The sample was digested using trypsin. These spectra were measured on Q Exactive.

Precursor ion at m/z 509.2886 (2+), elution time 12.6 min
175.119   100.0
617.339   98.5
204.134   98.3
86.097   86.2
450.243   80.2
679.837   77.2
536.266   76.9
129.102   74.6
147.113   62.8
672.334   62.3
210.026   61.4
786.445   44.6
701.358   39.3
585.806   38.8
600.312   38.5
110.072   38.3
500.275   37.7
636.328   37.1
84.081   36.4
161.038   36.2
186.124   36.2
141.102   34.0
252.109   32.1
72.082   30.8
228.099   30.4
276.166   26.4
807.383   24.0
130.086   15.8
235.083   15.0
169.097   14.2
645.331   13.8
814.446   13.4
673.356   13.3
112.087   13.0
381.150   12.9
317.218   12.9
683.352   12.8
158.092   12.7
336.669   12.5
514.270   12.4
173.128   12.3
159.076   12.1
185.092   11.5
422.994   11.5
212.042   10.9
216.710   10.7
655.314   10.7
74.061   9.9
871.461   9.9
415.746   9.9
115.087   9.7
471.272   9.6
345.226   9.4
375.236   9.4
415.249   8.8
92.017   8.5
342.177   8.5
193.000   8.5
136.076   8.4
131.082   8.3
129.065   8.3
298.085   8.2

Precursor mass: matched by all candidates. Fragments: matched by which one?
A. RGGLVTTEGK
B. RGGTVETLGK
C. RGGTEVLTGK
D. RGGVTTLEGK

B, that is, RGGTVETLGK.

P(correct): 99%
Fragment matches:
y2	204.134
imm. L/I	86.097
y1-H2O	129.102
y1	147.113
y8-H2O	786.445
b7	701.358
b6	600.312
parent-H2O++	500.275
imm. K-NH3	84.081
y2-H2O	186.124
imm. V	72.082
y1-NH3	130.086
b8	814.446
imm. R-NH3	112.087
y3	317.218
b7-H2O	683.352
imm. T	74.061
b9	871.461
b5	471.272
b7-H2O++	342.177